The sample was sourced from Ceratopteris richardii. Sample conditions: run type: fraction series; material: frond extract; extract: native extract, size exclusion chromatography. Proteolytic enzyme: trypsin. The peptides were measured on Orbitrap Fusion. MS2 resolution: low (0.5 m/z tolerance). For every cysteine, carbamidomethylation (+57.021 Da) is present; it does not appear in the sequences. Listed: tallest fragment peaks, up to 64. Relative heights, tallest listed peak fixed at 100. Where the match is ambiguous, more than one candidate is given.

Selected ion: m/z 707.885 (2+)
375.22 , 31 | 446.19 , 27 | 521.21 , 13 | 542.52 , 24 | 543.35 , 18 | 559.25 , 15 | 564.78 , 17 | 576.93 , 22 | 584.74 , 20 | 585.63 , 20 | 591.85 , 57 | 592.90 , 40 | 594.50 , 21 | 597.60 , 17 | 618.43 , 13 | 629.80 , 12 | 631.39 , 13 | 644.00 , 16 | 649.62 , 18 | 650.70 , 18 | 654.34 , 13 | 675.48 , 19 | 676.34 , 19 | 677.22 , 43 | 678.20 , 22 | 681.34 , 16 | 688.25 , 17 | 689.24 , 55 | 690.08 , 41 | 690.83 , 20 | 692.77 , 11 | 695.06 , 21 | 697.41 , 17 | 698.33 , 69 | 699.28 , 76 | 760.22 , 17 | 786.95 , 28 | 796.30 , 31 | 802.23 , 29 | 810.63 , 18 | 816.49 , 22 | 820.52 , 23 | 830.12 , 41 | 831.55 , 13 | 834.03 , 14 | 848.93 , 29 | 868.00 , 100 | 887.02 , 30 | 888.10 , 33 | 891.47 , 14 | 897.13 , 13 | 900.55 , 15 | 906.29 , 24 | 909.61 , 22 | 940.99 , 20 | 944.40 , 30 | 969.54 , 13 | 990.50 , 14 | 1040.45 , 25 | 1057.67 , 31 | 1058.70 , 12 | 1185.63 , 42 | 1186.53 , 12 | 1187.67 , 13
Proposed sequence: TQQLQQEIASLR
Conf.: 99%
Mods: none
Elemental formula: C59H103N19O21
Monoisotopic mass: 1413.7576 Da
Share of listed intensity explained: 17%
Bond coverage: 8 of 11
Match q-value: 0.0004
From protein: MSP domain-containing protein (KP509_39G059000, A0A8T2Q1N7)
Location: 190-201
Taxon: Ceratopteris richardii
Observed mass: 1413.755 Da
Residues the ladder does not order: T1-Q2, S10-R12
Explained peaks: 375.22 y3, 446.19 y4, 559.25 y5, 688.25 y6, 816.49 y7, 944.40 y8, 1057.67 y9, 1185.63 y10, 969.54 b8, 1040.45 b9, 1058.70 y9 iso1, 1186.53 y10 iso1